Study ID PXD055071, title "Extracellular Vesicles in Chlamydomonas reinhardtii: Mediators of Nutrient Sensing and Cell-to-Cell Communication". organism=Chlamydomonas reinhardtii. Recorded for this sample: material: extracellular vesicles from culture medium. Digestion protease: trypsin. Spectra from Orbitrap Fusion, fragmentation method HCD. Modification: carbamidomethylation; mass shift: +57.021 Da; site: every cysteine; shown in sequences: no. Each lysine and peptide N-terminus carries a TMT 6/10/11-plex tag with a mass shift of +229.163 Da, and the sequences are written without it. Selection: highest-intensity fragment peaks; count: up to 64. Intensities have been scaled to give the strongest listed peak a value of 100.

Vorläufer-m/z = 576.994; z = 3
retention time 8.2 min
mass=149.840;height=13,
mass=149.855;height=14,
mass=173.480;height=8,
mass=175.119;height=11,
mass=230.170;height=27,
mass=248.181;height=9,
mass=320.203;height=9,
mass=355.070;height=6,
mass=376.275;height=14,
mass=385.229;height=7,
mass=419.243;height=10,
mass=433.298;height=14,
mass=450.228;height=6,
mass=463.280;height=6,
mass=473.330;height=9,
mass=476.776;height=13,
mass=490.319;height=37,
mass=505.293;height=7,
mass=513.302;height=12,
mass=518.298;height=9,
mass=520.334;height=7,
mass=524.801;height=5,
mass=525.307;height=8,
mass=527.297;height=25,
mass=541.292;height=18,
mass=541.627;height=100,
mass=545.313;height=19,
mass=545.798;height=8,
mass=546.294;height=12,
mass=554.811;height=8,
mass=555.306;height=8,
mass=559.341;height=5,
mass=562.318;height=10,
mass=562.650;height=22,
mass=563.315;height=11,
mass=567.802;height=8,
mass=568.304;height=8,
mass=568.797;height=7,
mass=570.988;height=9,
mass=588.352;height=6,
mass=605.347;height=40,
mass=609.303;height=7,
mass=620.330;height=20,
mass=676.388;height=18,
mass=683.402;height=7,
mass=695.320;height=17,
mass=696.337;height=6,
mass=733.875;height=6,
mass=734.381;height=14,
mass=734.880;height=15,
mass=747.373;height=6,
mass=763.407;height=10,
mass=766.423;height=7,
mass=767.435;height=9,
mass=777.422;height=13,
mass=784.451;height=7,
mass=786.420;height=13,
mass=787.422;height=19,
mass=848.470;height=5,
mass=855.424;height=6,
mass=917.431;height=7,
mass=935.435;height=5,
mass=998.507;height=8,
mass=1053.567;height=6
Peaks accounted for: y1 +K at 376.275; y2 +G at 433.298; y3 +G at 490.319; y4 +N(+0.98) at 605.347; y5 +A at 676.388; y6 +T at 777.422; y7 +A at 848.470; b4 at 683.402; b5 +T at 784.451; b7^2 +PA at 476.776; b8^2 +T at 527.297; b10^2 +AN(+0.98) at 620.330; b5-NH3 at 767.435; b8-H2O^2 at 518.298; p-H2O^3 at 570.988; tag ion at 230.170
Proposed peptide: RPAETPATAN(+0.98)GGK [99%]
Chemical formula: C68[13C]8H127N19[15N]2O24
Calculated monoisotopic mass: 1727.9572 Da
Share of listed intensity explained: 33%
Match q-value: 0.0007
Species: Chlamydomonas reinhardtii
Precursor neutral mass: 1727.960 Da
Stretches of unproven order: R1-E4